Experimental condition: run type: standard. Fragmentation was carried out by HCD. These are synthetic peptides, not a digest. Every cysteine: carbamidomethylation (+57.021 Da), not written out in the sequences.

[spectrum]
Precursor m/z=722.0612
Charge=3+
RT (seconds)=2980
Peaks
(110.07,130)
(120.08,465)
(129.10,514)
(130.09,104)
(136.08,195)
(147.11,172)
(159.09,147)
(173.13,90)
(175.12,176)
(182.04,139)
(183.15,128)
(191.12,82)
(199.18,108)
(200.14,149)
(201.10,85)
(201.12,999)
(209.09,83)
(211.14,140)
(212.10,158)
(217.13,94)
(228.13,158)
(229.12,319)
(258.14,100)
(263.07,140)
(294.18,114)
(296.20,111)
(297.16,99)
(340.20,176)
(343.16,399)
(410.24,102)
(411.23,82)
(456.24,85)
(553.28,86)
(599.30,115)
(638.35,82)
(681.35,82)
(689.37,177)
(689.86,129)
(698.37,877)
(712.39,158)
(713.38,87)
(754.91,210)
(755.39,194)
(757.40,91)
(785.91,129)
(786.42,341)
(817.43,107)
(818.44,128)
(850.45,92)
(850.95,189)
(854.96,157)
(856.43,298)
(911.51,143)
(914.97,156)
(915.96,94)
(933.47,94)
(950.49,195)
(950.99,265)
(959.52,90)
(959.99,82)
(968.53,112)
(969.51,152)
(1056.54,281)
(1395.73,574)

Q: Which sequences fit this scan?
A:
* DLNLSLIPNKSLTTTMQFK (prob. 0.99)

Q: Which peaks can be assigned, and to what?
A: 120.08 F immonium, 129.10 y1-H2O, 130.09 y1-NH3, 147.11 y1, 183.15 internal IP-CO, 200.14 internal LN-CO, 201.12 a2, 211.14 internal IP, 212.10 internal PN, 228.13 internal LN, 229.12 b2, 294.18 y2, 340.20 internal PNK, 343.16 b3, 456.24 b4, 553.28 y4, 638.35 b6-H2O, 689.37 y12-H2O²⁺, 689.86 y12-NH3²⁺, 698.37 y12²⁺, 754.91 y13²⁺, 854.96 y15²⁺, 856.43 y7, 911.51 y16²⁺, 959.52 y17-H2O²⁺, 968.53 y17²⁺, 969.51 y8, 1056.54 y9, 1395.73 y12